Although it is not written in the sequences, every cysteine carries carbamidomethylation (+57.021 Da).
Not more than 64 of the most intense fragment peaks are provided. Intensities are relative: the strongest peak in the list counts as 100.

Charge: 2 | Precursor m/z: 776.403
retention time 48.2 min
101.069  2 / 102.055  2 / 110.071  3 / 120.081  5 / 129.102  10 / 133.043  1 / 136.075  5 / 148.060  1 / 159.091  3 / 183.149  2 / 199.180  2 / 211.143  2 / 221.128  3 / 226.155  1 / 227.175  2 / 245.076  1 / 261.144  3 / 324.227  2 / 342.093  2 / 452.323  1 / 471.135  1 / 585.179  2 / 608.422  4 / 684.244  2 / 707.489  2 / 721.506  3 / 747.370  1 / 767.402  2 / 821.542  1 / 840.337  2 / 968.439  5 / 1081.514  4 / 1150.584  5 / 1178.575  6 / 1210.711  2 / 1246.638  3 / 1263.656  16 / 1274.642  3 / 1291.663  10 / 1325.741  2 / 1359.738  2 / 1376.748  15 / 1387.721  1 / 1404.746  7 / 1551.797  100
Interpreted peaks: y1 +E = 148.06; y2 +I = 261.14; y10 = 1210.71; y11 +D = 1325.74; b3 +[-17.0265]-QDD = 342.09; b4 +E = 471.14; b5 +N = 585.18; b6 +V = 684.24; b7 +R = 840.34; b8 +K = 968.44; b10 +PL = 1178.58; b11 +L = 1291.66; b12 +I = 1404.75; b11-NH3 = 1274.64; b12-NH3 = 1387.72; a10 = 1150.58; a12 = 1376.75; p-H2O++ = 767.40; p = 1551.80; immonium E = 102.06
Interpretation: [-17.0265]-QDDENVRKPLLIE [99%]
PTMs: cyclisation to pyroglutamate on the N-terminus
Explained intensity: 68%
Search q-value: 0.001
Protein match: Prolactin-inducible protein homolog (Pip, P02816)
Precursor neutral mass: 1550.791 Da
Order not shown by the fragments: Q1-D2, P9-L10

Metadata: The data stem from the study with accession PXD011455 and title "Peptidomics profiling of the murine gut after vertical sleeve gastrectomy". Sample from Mus musculus. Recorded for this sample: extract: 80% acetonitrile supernatant, HLB solid phase extraction, reduced and alkylated peptides. Prep note: protease digestion skipped. The instrument used was Q Exactive.